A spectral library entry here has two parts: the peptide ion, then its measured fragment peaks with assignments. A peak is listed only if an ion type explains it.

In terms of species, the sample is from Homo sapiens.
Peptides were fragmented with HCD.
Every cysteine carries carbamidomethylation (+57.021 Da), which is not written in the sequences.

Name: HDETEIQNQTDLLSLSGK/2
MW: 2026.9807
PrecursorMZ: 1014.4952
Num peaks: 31
147.11 42 y1
204.13 43 y2
253.09 88 b2
291.17 79 y3
364.12 21 b3-H2O
382.14 30 b3
404.25 38 y4
483.18 25 b4
491.28 100 y5
604.37 32 y6
612.22 80 b5
717.46 34 y7
725.31 86 b6
832.47 24 y8
853.36 53 b7
933.52 20 y9
967.42 22 b8
1005.49 64 parent-H2O²⁺
1061.56 22 y10
1095.47 29 b9
1175.63 56 y11
1286.65 37 y12-NH3
1303.69 51 y12
1311.53 49 b11
1416.78 39 y13
1424.64 47 b12
1537.72 53 b13
1545.80 24 y14
1624.75 21 b14
1628.85 30 y15-H2O
1775.89 30 y16
Estimated probability: 99%